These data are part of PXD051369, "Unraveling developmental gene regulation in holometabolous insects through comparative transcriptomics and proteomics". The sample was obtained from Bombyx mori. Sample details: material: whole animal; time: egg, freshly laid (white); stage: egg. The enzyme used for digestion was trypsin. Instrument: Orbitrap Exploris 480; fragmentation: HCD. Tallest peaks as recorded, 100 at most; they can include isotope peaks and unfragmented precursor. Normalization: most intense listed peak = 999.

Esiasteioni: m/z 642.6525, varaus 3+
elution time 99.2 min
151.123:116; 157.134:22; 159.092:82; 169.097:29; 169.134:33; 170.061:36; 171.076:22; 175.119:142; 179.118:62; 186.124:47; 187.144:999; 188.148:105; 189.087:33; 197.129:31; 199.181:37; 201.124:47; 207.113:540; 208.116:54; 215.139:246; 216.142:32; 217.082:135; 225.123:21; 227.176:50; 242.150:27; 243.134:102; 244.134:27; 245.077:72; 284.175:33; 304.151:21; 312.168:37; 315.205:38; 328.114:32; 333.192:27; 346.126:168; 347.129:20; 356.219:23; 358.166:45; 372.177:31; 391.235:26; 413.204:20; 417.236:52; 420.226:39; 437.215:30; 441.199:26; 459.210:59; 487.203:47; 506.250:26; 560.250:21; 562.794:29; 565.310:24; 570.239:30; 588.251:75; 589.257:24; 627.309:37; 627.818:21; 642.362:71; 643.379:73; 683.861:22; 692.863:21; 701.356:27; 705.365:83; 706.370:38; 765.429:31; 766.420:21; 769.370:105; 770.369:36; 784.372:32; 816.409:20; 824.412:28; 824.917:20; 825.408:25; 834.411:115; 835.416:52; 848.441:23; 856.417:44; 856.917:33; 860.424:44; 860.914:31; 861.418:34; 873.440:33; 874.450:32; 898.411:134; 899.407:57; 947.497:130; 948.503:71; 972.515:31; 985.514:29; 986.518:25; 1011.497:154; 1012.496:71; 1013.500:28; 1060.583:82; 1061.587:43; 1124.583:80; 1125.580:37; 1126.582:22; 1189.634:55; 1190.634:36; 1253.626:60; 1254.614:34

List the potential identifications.
TLTDELEIIEGM[Oxidation]KFDR, 90%

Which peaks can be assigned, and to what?
| m/z | ion |
|---|---|
| 175.12 | y1 |
| 187.14 | a2 |
| 188.15 | a2 M+1 |
| 197.13 | b2-H2O |
| 215.14 | b2 |
| 216.14 | b2 M+1 |
| 328.11 | internal-TDE-H2O |
| 346.13 | internal-TDE |
| 347.13 | internal-TDE M+1 |
| 356.22 | internal-LEI |
| 372.18 | internal-ELE |
| 413.20 | b4-H2O |
| 437.22 | y3 |
| 441.20 | y7-NH3^2+ |
| 459.21 | internal-LTDE |
| 487.20 | internal-DELE |
| 506.25 | y8^2+ |
| 560.25 | b5 |
| 562.79 | y9^2+ |
| 565.31 | y4 |
| 627.31 | y10^2+ |
| 683.86 | y11^2+ |
| 705.37 | y6-CH4SO |
| 706.37 | y6-CH4SO M+1 |
| 769.37 | y6 |
| 770.37 | y6 M+1 |
| 784.37 | b7-H2O |
| 824.41 | y14-CH4SO^2+ |
| 824.92 | y14-CH4SO^2+ M+1 |
| 834.41 | y7-CH4SO |
| 835.42 | y7-CH4SO M+1 |
| 856.42 | y14^2+ |
| 856.92 | y14^2+ M+1 |
| 898.41 | y7 |
| 899.41 | y7 M+1 |
| 947.50 | y8-CH4SO |
| 948.50 | y8-CH4SO M+1 |
| 1011.50 | y8 |
| 1012.50 | y8 M+1 |
| 1013.50 | y8 M+2 |
| 1060.58 | y9-CH4SO |
| 1061.59 | y9-CH4SO M+1 |
| 1124.58 | y9 |
| 1125.58 | y9 M+1 |
| 1126.58 | y9 M+2 |
| 1253.63 | y10 |